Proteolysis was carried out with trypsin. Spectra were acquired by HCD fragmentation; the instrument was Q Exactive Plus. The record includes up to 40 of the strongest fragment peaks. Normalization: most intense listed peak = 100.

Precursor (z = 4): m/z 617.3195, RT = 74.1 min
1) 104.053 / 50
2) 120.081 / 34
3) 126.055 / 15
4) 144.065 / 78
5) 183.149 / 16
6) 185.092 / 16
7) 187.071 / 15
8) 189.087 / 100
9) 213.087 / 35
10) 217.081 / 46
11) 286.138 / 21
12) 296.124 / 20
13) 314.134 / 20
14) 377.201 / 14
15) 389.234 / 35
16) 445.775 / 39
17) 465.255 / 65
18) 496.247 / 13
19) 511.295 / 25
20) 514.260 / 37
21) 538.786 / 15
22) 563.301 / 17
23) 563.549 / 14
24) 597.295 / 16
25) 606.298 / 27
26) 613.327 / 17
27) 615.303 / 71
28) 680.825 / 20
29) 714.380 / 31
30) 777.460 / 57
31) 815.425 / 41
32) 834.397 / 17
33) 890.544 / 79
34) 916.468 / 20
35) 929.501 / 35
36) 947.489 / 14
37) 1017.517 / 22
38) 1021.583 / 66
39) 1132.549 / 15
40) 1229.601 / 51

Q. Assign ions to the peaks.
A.
y3: 377.20
y4: 514.26
y5: 613.33
y6: 714.38
y7: 815.43
y8: 916.47
y9: 1017.52
y10: 1132.55
y11: 1229.60
y11(2+): 615.30
y12(2+): 680.83
y20(4+): 563.30
b2: 217.08
b3: 314.13
y4-18: 496.25
y11-18(2+): 606.30
b3-18: 296.12
a2: 189.09
a3: 286.14
internal-PD-28: 185.09
internal-PD: 213.09
Imm-M: 104.05
y20(4+)+i: 563.55

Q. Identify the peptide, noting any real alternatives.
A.
- DTPLARPEIIMPDTTTTVHTEK (firm)